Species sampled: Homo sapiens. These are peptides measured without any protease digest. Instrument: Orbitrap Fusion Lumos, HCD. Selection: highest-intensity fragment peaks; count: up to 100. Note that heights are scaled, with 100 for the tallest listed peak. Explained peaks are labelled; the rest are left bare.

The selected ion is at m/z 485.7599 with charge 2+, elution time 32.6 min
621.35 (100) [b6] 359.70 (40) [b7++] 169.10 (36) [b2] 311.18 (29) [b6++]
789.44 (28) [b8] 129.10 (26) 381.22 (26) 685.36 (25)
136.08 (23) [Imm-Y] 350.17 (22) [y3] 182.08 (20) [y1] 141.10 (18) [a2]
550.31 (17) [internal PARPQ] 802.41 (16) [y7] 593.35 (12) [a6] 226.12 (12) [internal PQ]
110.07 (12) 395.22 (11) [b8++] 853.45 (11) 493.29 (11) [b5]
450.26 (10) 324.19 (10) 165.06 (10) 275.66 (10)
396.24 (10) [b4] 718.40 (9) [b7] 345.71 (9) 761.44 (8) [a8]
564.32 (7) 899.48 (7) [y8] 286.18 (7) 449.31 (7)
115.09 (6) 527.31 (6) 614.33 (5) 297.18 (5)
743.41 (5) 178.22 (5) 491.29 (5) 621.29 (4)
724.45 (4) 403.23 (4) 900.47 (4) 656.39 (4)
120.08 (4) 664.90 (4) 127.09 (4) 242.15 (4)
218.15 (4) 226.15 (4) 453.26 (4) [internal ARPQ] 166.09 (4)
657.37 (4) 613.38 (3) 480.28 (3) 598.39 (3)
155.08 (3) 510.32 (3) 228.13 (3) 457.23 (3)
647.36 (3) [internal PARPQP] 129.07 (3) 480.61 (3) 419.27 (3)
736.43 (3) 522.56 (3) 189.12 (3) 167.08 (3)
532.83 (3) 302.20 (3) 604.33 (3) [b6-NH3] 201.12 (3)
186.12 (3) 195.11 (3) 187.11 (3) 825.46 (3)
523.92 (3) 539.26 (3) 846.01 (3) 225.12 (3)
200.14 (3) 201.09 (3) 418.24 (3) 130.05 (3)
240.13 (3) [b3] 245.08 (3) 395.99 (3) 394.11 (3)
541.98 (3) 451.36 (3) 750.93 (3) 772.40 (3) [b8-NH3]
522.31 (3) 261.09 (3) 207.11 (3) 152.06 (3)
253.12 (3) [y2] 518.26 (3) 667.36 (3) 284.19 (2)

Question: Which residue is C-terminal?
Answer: Y, that is, tyrosine.

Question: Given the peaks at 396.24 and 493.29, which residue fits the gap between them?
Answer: Spacing 97.05 -> proline (P), residue mass 97.05.

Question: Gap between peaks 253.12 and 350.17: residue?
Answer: A residue mass of 97.05, that of proline (P), matches the observed gap of 97.05.

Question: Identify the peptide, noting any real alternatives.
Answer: APARPQPAY [very strong, 99%]

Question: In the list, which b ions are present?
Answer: b2, b3, b4, b5, b6, b7 and b8.

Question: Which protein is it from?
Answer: Adenylate cyclase type 6 (ADCY6, O43306), residues 172 to 180.